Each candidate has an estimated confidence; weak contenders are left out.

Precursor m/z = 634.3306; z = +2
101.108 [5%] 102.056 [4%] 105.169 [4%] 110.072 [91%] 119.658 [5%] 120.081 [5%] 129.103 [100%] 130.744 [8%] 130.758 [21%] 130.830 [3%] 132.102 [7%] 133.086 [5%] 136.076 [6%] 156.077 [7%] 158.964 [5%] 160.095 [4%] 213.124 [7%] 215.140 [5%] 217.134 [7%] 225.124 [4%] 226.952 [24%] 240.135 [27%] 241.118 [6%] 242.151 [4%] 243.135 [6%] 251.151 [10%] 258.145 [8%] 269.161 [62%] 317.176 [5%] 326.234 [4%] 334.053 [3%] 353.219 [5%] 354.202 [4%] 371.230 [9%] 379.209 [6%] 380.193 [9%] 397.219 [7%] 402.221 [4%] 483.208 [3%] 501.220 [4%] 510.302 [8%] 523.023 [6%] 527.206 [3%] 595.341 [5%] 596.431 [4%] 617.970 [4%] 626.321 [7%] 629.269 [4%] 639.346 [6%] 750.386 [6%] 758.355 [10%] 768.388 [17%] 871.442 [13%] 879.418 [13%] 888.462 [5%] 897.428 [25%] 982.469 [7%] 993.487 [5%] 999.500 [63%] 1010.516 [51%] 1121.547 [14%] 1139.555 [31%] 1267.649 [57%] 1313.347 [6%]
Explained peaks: 101.108 (a1); 102.056 (imm E); 110.072 (imm H); 132.102 (y1); 215.140 (int. EL-CO); 225.124 (int. EL-H2O); 240.135 (b2-H2O); 241.118 (b2-NH3); 242.151 (int. LQ); 243.135 (int. EL); 251.151 (y2-H2O); 258.145 (b2); 269.161 (y2); 353.219 (b3-H2O); 354.202 (b3-NH3); 371.230 (b3); 379.209 (y3-H2O); 380.193 (y3-NH3); 397.219 (y3); 501.220 (int. ELEE); 510.302 (y4); 639.346 (y5); 758.355 (b6); 768.388 (y6); 871.442 (b7); 879.418 (y7-H2O); 897.428 (y7); 982.469 (b8-NH3); 993.487 (y8-NH3); 999.500 (b8); 1010.516 (y8); 1121.547 (y9-H2O); 1139.555 (y9); 1267.649 (p)
ID: KELEEELQHL 99%
Modified residues: none | Elemental formula: C55H90N14O20 | Source protein: TATA element modulatory factor (TMF1, P82094) | Protein's organism: Homo sapiens

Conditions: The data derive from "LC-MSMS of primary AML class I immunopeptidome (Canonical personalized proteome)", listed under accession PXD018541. Species: Homo sapiens. Sample conditions: material: leukemic blasts; clinical group: acute myeloid leukemia; extract: MHC class I peptides. The peptides under study were measured in the absence of a protease digestion step. Measured on Q Exactive HF.